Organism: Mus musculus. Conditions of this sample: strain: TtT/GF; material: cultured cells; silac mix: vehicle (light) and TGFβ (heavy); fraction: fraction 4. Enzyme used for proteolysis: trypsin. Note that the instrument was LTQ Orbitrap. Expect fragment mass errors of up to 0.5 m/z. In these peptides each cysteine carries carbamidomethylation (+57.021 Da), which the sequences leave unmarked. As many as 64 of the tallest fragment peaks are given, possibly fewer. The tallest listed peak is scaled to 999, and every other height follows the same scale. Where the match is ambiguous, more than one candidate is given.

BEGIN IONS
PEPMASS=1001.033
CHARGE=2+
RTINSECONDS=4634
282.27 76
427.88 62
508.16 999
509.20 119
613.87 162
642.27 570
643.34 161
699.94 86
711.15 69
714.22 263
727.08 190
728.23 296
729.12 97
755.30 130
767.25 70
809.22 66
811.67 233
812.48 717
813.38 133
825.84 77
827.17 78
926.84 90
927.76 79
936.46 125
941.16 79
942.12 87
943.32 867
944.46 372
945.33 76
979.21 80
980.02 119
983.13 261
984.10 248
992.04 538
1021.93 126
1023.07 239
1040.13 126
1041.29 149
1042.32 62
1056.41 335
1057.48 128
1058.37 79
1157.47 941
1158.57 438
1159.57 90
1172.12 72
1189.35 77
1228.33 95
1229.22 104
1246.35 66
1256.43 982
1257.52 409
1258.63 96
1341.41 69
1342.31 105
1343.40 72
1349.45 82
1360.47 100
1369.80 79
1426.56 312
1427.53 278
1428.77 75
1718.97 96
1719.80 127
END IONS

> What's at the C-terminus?
R (arginine).

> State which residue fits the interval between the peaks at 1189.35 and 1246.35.
Gap: 57.00 | Match: glycine (G) | Residue mass: 57.02

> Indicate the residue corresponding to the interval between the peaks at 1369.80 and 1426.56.
The distance between the peaks is 56.76, which fits the residue mass of glycine (G), 57.02.

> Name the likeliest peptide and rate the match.
1. EANMEGIVTIMGLK[Label:13C(6)]PETR[Label:13C(6)] (prob. 0.99)

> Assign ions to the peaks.
427.88 b4-H2O; 508.16 y4; 509.20 y4 iso1; 613.87 b6-H2O; 642.27 y5; 643.34 y5 iso1; 714.22 y13++; 727.08 b7-H2O; 728.23 b7-NH3; 729.12 b7-NH3 iso1; 755.30 y6; 812.48 y7; 813.38 y7 iso1; 827.17 b8-NH3; 936.46 y17++; 943.32 y8; 944.46 y8 iso1; 992.04 parent-H2O++; 1040.13 b10-H2O; 1041.29 b10-NH3; 1042.32 b10-NH3 iso1; 1056.41 y9; 1057.48 y9 iso1; 1157.47 y10; 1158.57 y10 iso1; 1189.35 b11; 1228.33 b12-H2O; 1246.35 b12; 1256.43 y11; 1257.52 y11 iso1; 1341.41 b13-H2O; 1342.31 b13-NH3; 1343.40 b13-NH3 iso1; 1369.80 y12; 1426.56 y13; 1427.53 y13 iso1; 1719.80 b16

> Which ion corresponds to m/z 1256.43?
The signal at m/z 1256.43 corresponds to y11, namely the last 11 residues (VTIMGLKPETR), charge 1+.

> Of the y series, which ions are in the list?
y4, y5, y6, y7, y8, y9, y10, y11, y12, y13 and y17.

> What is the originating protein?
Neural cell adhesion molecule 1 (Ncam1, P13595), residues 555 to 572.

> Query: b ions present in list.
b11, b12 and b16.